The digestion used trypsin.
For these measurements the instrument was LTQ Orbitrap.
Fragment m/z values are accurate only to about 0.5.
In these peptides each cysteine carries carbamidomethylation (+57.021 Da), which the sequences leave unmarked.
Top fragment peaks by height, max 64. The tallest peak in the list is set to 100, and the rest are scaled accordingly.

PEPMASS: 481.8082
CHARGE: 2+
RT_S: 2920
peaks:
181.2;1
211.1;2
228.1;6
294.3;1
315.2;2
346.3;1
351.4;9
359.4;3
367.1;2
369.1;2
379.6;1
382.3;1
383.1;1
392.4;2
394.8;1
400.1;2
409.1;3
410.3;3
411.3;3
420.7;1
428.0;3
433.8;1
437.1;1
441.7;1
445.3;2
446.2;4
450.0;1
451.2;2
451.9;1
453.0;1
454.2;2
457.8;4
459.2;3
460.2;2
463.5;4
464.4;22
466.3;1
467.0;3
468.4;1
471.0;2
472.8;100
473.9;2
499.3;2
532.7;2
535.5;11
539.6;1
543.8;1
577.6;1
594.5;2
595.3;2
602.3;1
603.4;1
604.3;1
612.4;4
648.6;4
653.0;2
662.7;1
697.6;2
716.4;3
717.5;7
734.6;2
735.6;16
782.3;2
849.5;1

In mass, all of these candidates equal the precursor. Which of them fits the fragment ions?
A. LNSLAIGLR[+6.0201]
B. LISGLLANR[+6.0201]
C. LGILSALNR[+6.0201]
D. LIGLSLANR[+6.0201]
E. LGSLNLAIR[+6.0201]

Choose A, LNSLAIGLR[+6.0201]. Ion types: b and y; matched: 14 for A, 4 for B, 3 for C, 4 for D and 4 for E.

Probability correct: 99%
Fragment assignments: 472.8 -> p-H2O++ | 464.4 -> y4 | 735.6 -> y7 | 535.5 -> y5 | 351.4 -> y3 | 717.5 -> y7-H2O | 648.6 -> y6 | 612.4 -> b6 | 499.3 -> b5